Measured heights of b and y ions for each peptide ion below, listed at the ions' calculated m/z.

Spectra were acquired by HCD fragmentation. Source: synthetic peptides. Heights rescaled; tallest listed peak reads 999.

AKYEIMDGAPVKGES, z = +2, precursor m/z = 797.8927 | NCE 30
[106.050, 30] [y1]
[200.139, 649] [b2]
[363.203, 300] [b3]
[420.209, 769] [y4]
[492.245, 280] [b4]
[519.277, 70] [y5]
[588.292, 40] [b11^2]
[605.329, 260] [b5]
[616.330, 999] [y6]
[680.850, 80] [b13^2]
[687.367, 90] [y7]
[736.370, 160] [b6]
[744.389, 420] [y8]
[745.371, 370] [b14^2]
[762.374, 90] [y14^2]
[851.397, 210] [b7]
[859.416, 270] [y9]
[908.418, 70] [b8]
[979.455, 370] [b9]
[990.456, 480] [y10]
[1076.508, 20] [b10]
[1103.540, 250] [y11]
[1175.577, 230] [b11]
[1232.583, 210] [y12]
[1395.646, 280] [y13]

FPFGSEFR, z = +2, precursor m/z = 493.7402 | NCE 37
[175.119, 120] [y1]
[245.128, 150] [b2]
[322.187, 300] [y2]
[420.206, 110] [y7^2]
[451.230, 20] [y3]
[538.262, 80] [y4]
[595.283, 719] [y5]
[742.352, 999] [y6]
[839.405, 180] [y7]

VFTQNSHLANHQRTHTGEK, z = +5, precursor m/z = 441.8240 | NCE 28
[147.113, 347] [y1]
[247.144, 163] [b2]
[276.155, 41] [y2]
[333.177, 122] [y3]
[365.188, 41] [y9^3]
[434.225, 224] [y4]
[464.576, 61] [y12^3]
[478.749, 122] [y8^2]
[510.262, 428] [y13^3]
[539.273, 306] [y14^3]
[547.279, 184] [y9^2]
[571.283, 224] [y5]
[577.287, 999] [y15^3]
[604.300, 224] [y10^2]
[619.974, 265] [y16^3]
[639.819, 530] [y11^2]
[653.656, 897] [y17^3]
[696.361, 449] [y12^2]
[764.890, 285] [y13^2]
[808.406, 184] [y14^2]
[865.427, 285] [y15^2]

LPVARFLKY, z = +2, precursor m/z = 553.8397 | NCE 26
[182.081, 60] [y1]
[211.144, 90] [b2]
[310.176, 100] [y2]
[310.213, 20] [b3]
[381.250, 10] [b4]
[399.255, 20] [b7^2]
[448.771, 40] [y7^2]
[463.303, 410] [b8^2]
[497.298, 999] [y8^2]
[537.351, 20] [b5]
[570.329, 10] [y4]
[684.419, 60] [b6]
[726.430, 20] [y5]
[797.503, 250] [b7]
[896.535, 190] [y7]
[925.598, 50] [b8]
[993.588, 110] [y8]